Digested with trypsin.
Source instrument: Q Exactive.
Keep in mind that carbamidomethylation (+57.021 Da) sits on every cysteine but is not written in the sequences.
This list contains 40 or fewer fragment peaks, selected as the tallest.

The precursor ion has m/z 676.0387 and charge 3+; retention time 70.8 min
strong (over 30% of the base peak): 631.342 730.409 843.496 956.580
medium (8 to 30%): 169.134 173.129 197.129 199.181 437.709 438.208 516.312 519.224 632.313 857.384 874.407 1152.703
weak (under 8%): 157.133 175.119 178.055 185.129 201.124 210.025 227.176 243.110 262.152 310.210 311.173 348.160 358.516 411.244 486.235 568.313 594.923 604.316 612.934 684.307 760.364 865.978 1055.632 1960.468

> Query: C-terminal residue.
R = arginine.

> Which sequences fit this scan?
SLM(+15.99)GNIQNPVLIVDELVR
Probability: 99%

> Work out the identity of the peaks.
175.119: y1+
516.312: y4+
631.342: y5+
730.409: y6+
843.496: y7+
956.580: y8+
1152.703: y10+
201.124: b2+
348.160: b3+
519.224: b5+
632.313: b6+
760.364: b7+
874.407: b8+
568.313: b6-CH4SO+
857.384: b8-NH3+
173.129: a2+
604.316: a6+
169.134: internal PV-CO
197.129: internal PV
199.181: internal LI-CO
227.176: internal LI
243.110: internal QN
310.210: internal PVL
311.173: internal NPV